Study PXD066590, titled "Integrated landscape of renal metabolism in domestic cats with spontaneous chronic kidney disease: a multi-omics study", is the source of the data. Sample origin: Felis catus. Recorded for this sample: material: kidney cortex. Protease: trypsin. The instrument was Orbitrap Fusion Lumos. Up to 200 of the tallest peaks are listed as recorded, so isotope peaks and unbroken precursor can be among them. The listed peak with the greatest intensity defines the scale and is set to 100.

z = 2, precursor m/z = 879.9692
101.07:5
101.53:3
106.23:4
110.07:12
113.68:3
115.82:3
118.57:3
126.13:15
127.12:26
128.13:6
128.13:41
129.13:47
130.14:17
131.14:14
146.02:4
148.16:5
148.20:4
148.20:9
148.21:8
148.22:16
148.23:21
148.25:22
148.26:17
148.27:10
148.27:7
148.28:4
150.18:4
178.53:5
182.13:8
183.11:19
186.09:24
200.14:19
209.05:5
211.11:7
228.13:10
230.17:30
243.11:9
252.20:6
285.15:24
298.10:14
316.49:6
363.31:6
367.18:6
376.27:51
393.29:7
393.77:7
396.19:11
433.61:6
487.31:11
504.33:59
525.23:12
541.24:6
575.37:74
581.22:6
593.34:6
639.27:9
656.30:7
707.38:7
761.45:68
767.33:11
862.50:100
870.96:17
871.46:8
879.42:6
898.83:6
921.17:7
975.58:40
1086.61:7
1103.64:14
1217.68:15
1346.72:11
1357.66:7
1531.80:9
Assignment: QVGQENQLTWAQK(+229.16) (prob. 99%)
Molecular formula: C74[13C]4H124N21[15N]O24
Monoisotopic mass: 1757.9263 Da
Mass error: -1.4 ppm
Intensity explained: 73%
Cleavages seen: 11 of 12
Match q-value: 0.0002
Species: Felis catus
Interpreted peaks:
101.07	a1
126.13	tag reporter
127.12	tag reporter
128.13	tag reporter
128.13	tag reporter
129.13	tag reporter
130.14	tag reporter
131.14	tag reporter
186.09	int GQ
200.14	a2
211.11	b2-17
228.13	b2
230.17	cleaved tag
243.11	int NQ
285.15	b3
376.27	y1
396.19	b4-17
487.31	y2-17
504.33	y2
525.23	b5-17
575.37	y3
639.27	b6-17
656.30	b6
761.45	y4
767.33	b7-17
862.50	y5
870.96	prec-18^2
871.46	prec-18^2+i
975.58	y6
1086.61	y7-17
1103.64	y7
1217.68	y8
1346.72	y9
1531.80	y11